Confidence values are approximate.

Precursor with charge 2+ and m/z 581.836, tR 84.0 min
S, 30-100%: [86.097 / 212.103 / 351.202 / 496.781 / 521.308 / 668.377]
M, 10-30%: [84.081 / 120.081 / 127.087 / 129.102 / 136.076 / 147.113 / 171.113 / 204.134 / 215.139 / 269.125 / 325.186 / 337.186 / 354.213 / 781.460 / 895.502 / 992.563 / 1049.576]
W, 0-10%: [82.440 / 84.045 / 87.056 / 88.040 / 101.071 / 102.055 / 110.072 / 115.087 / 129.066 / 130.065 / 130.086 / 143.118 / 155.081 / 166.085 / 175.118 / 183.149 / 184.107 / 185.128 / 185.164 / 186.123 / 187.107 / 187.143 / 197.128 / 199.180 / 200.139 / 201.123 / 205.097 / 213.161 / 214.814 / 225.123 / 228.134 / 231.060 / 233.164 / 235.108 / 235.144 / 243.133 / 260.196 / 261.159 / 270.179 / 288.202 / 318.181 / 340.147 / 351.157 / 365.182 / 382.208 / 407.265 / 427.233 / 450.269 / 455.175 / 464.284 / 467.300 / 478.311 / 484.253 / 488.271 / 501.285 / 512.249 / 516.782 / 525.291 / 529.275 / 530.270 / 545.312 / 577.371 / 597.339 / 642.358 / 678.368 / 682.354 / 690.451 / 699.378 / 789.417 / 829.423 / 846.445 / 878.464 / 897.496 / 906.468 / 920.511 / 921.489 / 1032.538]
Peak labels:
147.113,y1
204.134,y2
351.202,y3
464.284,y4
521.308,y5
261.159,y5²⁺
668.377,y6
781.460,y7
895.502,y8
992.563,y9
496.781,y9²⁺
1049.576,y10
525.291,y10²⁺
171.113,b2
382.208,b4
642.358,b6
699.378,b7
129.102,y1-H2O
130.086,y1-NH3
186.123,y2-H2O
187.107,y2-NH3
488.271,y9-NH3²⁺
516.782,y10-NH3²⁺
365.182,b4-NH3
682.354,b7-NH3
143.118,a2
354.213,a4
127.087,int. GP-CO
155.081,int. GP
184.107,int. PN-CO
200.139,int. NL-CO
205.097,int. FG
212.103,int. PN
228.134,int. NL
269.125,int. GPN
318.181,int. LFG
325.186,int. PNL
529.275,int. PNLFG
84.081,K-NH3 immonium
86.097,L/I immonium
87.056,N immonium
120.081,F immonium
Suggested sequence: IGPNLFGIFGK
Confidence in the match: 99%
Modifications: none; Molecular formula: C57H87N13O13; Calculated mass: 1161.6546 Da; Matched intensity: 76%; Cleavages seen: 10 of 10; Source protein: Cytochrome c domain-containing protein (100115121, A0A7M7Q3L8); Residues: 29-39
Likely co-fragmented peptide: EIDDIVAFLK [z=2] - b2 243.133, y2 260.196, y3 407.265, y5 577.371, y6 690.451, y8 920.511

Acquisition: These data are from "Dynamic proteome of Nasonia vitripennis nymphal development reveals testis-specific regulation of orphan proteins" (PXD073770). Source species: Nasonia vitripennis. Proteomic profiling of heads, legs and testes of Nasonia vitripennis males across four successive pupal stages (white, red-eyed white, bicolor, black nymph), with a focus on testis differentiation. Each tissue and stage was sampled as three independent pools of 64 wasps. Protein cleavage by trypsin. Acquired on Q Exactive HF.